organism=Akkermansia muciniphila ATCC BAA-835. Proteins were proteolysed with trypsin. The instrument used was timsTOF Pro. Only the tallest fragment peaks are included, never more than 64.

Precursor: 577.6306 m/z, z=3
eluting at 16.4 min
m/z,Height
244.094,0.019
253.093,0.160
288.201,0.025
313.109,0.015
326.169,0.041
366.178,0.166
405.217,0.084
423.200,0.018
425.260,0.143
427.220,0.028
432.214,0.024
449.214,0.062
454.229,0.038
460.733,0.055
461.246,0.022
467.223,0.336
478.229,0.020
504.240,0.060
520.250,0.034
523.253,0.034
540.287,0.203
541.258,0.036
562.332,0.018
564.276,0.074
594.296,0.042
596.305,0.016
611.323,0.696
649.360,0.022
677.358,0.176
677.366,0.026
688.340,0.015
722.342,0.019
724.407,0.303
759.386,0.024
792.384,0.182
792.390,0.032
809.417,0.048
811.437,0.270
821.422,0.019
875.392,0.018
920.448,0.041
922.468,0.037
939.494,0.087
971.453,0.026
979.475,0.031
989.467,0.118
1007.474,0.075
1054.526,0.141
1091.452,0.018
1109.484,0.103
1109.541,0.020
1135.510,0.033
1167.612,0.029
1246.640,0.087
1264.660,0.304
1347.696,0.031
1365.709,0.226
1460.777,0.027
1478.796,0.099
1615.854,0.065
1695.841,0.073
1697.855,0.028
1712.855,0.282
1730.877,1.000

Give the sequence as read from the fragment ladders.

Precursor neutral mass is 1729.870 Da (m/z 577.6306, charge state 3+).

y ladder, starting at 19.018 for water plus a proton, read from the C-terminus:
y2 288.201: +269.183 = a gap that could be L/I + R
y3 425.260: +137.059 = H
y4 540.287: +115.027 = D
y5 611.323: +71.036 = A
y6 724.407: +113.084 = L/I
y7 811.437: +87.030 = S
y8 939.494: +128.057 = Q
y9 1054.526: +115.032 = D
y10 1167.612: +113.086 = L/I
y11 1264.660: +97.048 = P
y12 1365.709: +101.049 = T
y13 1478.796: +113.087 = L/I
y14 1615.854: +137.058 = H
MH+ exceeds the last y ion by 115.02, corresponding to D

Reading the b ions from the N-terminus, with a proton (1.007) as the start:
b2 253.093: +252.086 = a gap that could be D + H
b3 366.178: +113.085 = L/I
b4 467.223: +101.045 = T
b5 564.276: +97.053 = P
b6 677.358: +113.082 = L/I
b7 792.390: +115.032 = D
b8 920.448: +128.058 = Q
b9 1007.474: +87.026 = S

The steps fix DHLTPLDQSLADH(269.183 Da), where a mass stands for residues that they leave open. I and L are not distinguished.

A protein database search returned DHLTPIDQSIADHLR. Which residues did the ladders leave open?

- LR: calculated 269.185, observed 269.183
Total: 1729.875 Da calculated, 1729.870 Da from the precursor.

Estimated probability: 99%
Labelled peaks: internal-DQ at 244.094, b2 at 253.093, y2 at 288.201, internal-PID at 326.169, b3 at 366.178, y3 at 425.260, internal-TPID at 427.220, b4-H2O at 449.214, internal-PIDQ at 454.229, b8²⁺ at 460.733, y8-H2O²⁺ at 461.246, b4 at 467.223, b9²⁺ at 504.240, y4-NH3 at 523.253, y4 at 540.287, internal-PIDQS at 541.258, b5 at 564.276, y5-NH3 at 594.296, b11²⁺ at 596.305, y5 at 611.323, a6 at 649.360, b6 at 677.358, b13²⁺ at 722.342, y6 at 724.407, b7 at 792.390, y7 at 811.437, b8 at 920.448, y8-NH3 at 922.468, y8 at 939.494, a9 at 979.475, b9-H2O at 989.467, b9 at 1007.474, y9 at 1054.526, y10 at 1167.612, y11-H2O at 1246.640, y11 at 1264.660, y12-H2O at 1347.696, y12 at 1365.709, y13-H2O at 1460.777, y13 at 1478.796, y14 at 1615.854, precursor at 1730.877